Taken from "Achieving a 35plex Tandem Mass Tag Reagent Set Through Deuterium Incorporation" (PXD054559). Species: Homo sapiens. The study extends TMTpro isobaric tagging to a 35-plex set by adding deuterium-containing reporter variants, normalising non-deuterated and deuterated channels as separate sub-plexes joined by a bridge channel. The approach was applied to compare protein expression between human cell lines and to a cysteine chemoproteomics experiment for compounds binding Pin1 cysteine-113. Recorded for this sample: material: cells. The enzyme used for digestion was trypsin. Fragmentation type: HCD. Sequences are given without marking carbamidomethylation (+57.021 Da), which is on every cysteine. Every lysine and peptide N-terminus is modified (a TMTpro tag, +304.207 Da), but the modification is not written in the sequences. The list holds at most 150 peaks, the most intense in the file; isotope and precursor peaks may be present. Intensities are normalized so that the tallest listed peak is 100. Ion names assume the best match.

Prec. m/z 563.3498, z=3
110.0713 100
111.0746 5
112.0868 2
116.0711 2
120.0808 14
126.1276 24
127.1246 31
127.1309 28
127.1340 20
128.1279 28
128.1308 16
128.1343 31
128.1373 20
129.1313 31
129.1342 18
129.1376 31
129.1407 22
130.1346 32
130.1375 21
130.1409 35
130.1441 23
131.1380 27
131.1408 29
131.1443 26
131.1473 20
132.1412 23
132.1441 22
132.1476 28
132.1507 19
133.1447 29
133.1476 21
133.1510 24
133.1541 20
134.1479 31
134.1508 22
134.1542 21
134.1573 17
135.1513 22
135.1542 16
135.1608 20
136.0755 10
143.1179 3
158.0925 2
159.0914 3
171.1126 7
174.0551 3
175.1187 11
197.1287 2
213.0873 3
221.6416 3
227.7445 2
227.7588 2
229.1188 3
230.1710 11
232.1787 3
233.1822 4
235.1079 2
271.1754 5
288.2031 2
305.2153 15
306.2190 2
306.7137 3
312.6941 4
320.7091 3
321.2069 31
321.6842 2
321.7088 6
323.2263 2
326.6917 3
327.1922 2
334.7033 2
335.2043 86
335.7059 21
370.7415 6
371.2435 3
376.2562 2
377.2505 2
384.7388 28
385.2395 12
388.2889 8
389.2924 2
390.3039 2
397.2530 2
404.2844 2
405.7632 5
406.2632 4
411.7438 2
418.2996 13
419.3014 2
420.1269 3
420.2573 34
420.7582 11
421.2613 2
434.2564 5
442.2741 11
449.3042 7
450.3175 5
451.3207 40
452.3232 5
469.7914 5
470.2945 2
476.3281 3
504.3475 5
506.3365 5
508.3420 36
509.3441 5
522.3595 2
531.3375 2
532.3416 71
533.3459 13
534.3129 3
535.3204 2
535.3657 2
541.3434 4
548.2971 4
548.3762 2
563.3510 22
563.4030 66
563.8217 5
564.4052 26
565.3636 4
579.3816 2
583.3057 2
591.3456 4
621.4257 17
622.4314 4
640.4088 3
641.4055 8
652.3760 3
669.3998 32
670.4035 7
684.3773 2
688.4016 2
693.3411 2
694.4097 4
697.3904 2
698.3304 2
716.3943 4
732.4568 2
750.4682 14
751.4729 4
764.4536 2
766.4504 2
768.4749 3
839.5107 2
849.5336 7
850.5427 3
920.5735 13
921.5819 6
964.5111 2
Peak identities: 451.32 is y1; 508.34 is y2; 621.43 is y3; 750.47 is y4; 849.53 is y5; 920.57 is y6; 418.30 is b1; 532.34 is b2; 669.40 is b3; 335.20 is b3^2; 768.47 is b4; 384.74 is b4^2; 839.51 is b5; 420.26 is b5^2; 469.79 is b6^2; 534.31 is b7^2; 732.46 is y4-H2O; 652.38 is b3-NH3; 326.69 is b3-NH3^2; 411.74 is b5-NH3^2; 390.30 is a1; 504.35 is a2; 641.41 is a3; 563.35 is precursor^3; 143.12 is int. VA-CO; 171.11 is int. VA; 229.12 is int. VE; 110.07 is imm(H); 305.22 is cleaved tag; 126.13 is tag reporter; 127.12 is tag reporter; 127.13 is tag reporter; 127.13 is tag reporter; 128.13 is tag reporter; 128.13 is tag reporter; 128.13 is tag reporter; 128.14 is tag reporter; 129.13 is tag reporter; 129.13 is tag reporter; 129.14 is tag reporter; 129.14 is tag reporter; 130.13 is tag reporter; 130.14 is tag reporter; 130.14 is tag reporter; 130.14 is tag reporter; 131.14 is tag reporter; 131.14 is tag reporter; 131.14 is tag reporter; 131.15 is tag reporter; 132.14 is tag reporter; 132.14 is tag reporter; 132.15 is tag reporter; 132.15 is tag reporter; 133.14 is tag reporter; 133.15 is tag reporter; 133.15 is tag reporter; 133.15 is tag reporter; 134.15 is tag reporter; 134.15 is tag reporter; 134.15 is tag reporter; 134.16 is tag reporter; 135.15 is tag reporter; 135.15 is tag reporter; 135.16 is tag reporter; 111.07 is imm(H) iso1; 306.22 is cleaved tag iso1; 327.19 is b3-NH3^2 iso1; 335.71 is b3^2 iso1; 385.24 is b4^2 iso1; 419.30 is b1 iso1; 420.76 is b5^2 iso1; 421.26 is b5^2 iso2; 452.32 is y1 iso1; 470.29 is b6^2 iso1; 509.34 is y2 iso1; 533.35 is b2 iso1; 622.43 is y3 iso1; 670.40 is b3 iso1; 751.47 is y4 iso1; 850.54 is y5 iso1; 921.58 is y6 iso1
Best match: LNHVAVELGK (0.99)
Precursor mass error: -0.1 ppm
Share of listed intensity explained: 80%
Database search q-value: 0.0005
Protein's organism: Homo sapiens
Measured neutral mass: 1687.028 Da
Order not shown by the fragments: none